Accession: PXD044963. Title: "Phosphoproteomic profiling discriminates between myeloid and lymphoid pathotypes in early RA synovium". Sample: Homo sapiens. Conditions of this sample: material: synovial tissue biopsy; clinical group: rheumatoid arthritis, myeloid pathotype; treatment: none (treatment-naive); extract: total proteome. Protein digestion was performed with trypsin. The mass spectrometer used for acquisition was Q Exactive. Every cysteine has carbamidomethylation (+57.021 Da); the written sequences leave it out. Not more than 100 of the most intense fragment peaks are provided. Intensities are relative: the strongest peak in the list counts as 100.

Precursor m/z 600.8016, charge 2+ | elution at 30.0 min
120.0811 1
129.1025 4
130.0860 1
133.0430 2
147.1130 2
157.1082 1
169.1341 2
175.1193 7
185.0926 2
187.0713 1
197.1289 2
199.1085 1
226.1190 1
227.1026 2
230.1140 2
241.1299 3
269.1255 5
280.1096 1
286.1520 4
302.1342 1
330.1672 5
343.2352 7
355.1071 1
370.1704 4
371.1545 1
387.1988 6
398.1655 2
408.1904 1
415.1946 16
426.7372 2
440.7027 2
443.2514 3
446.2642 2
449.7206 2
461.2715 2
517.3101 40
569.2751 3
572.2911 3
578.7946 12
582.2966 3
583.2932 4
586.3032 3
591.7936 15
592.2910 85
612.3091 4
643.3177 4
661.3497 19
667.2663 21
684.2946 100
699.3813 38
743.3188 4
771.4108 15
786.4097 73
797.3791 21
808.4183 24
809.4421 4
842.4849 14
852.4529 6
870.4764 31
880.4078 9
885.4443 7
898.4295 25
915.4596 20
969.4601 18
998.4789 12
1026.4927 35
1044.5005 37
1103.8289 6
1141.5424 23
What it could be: {"REEPGN(+0.98)ITQR": 0.99}
Modifications: deamidation on N6; Error: -0.7 ppm; Explained intensity: 64%; Cleavages seen: 8 of 9; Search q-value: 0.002; Protein match: Spectrin alpha chain, erythrocytic 1 (SPTA1, P02549); Location: 1047-1056; Species: Homo sapiens; Stretches of unproven order: P4-G5
Assignments:
- 157.1082: y1-18
- 175.1193: y1
- 199.1085: internal EP-28
- 227.1026: internal EP
- 230.1140: internal TQ
- 269.1255: b2-17
- 286.1520: b2
- 330.1672: internal N(+0.98)IT
- 387.1988: a3
- 398.1655: b3-17
- 415.1946: b3
- 449.7206: b8(2+)
- 517.3101: y4
- 569.2751: b5
- 591.7936: precursor-18(2+)
- 592.2910: precursor-17(2+)
- 667.2663: b6-17
- 684.2946: b6
- 786.4097: y7
- 797.3791: b7
- 880.4078: b8-18
- 898.4295: b8
- 915.4596: y8
- 1026.4927: b9
- 1044.5005: y9